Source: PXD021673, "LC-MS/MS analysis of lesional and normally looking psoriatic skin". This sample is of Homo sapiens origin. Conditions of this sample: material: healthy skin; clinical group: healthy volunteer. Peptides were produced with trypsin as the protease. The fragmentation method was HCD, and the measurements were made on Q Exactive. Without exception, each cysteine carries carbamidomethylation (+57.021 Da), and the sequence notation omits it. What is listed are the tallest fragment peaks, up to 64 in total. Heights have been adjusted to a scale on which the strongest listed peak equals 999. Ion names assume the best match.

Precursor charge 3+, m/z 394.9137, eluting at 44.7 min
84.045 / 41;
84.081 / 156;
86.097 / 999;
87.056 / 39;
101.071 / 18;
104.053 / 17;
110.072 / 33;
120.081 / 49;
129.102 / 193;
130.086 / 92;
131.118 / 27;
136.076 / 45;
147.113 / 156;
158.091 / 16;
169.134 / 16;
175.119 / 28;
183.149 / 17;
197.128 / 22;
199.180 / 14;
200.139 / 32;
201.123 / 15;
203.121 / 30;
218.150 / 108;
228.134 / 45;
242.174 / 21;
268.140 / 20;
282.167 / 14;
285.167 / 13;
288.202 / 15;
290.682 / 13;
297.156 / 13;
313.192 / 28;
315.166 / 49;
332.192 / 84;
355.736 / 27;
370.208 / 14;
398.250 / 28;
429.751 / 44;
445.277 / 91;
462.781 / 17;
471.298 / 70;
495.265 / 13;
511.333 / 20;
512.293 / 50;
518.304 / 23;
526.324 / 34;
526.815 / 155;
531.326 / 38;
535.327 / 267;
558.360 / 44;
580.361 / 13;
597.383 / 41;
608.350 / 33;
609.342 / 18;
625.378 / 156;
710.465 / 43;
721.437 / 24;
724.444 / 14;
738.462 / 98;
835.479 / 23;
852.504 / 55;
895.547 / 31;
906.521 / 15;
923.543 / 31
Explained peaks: 147.113 = y(1) +K | 218.150 = y(2) +A | 332.192 = y(3) +N | 445.277 = y(4) +L | 558.360 = y(5) +I | 471.298 = y(8)²⁺ +RLN | 535.327 = y(9)²⁺ +Q | 398.250 = b(3) +IQR | 511.333 = b(4) +L | 625.378 = b(5) +N | 313.192 = b(5)²⁺ | 738.462 = b(6) +I | 129.102 = y(1)-H2O | 130.086 = y(1)-NH3 | 200.139 = y(2)-H2O | 201.123 = y(2)-NH3 | 315.166 = y(3)-NH3 | 462.781 = y(8)-NH3²⁺ | 526.815 = y(9)-NH3²⁺ | 608.350 = b(5)-NH3 | 721.437 = b(6)-NH3 | 597.383 = a(5) | 710.465 = a(6) | 228.134 = int LN | 285.167 = int QR | 512.293 = int QRLN | 84.045 = imm. Q-NH3 | 84.081 = imm. K-NH3 | 86.097 = imm. L/I | 87.056 = imm. N | 101.071 = imm. Q
Rank 1: IQRLNILNAK
Certainty: almost certain
Modified residues: none
Formula: C52H95N17O14
Theoretical neutral mass: 1181.7244 Da
Matched intensity: 80%
Bonds covered: 9 of 9
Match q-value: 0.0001
Protein: Heparin cofactor 2 (SERPIND1, P05546)
Location: 123-132
Protein's organism: Homo sapiens
Order not fixed by the main ion series: none